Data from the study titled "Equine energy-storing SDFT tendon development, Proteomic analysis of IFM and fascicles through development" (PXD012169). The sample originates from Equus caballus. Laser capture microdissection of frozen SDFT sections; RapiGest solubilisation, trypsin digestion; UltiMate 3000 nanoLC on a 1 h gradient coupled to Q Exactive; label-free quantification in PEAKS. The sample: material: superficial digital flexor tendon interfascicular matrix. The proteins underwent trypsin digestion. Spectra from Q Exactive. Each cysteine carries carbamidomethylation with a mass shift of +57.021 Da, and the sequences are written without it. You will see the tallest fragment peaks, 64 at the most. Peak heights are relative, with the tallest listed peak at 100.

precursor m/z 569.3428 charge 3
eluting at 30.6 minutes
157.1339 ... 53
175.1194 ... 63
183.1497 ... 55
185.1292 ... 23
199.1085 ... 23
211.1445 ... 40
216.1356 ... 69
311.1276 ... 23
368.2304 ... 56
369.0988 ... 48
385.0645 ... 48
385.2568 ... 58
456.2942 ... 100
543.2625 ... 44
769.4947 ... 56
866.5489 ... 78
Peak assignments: y_1+ at 175.1194, y_3+ at 385.2568, y_4+ at 456.2942, y_7+ at 769.4947, y_8+ at 866.5489, b_2+ at 185.1292, y_3-NH3+ at 368.2304, a_2+ at 157.1339, internal-PL-CO at 183.1497, internal-PL at 211.1445, internal-PLQGM[Oxidation] at 543.2625
Candidate: IAPLQGM[Oxidation]LPSLLAPLR
Confidence: fairly confident
Chemical formula: C78H136N20O20S | Monoisotopic mass: 1704.9960 Da | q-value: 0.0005 | From protein: Collagen alpha-3(VI) chain (COL6A3, A0A5F5PTP6) | Precursor neutral mass: 1705.007 Da | Order not fixed by the main ion series: I1-A2, P3-L8, S10-L12, P14-L15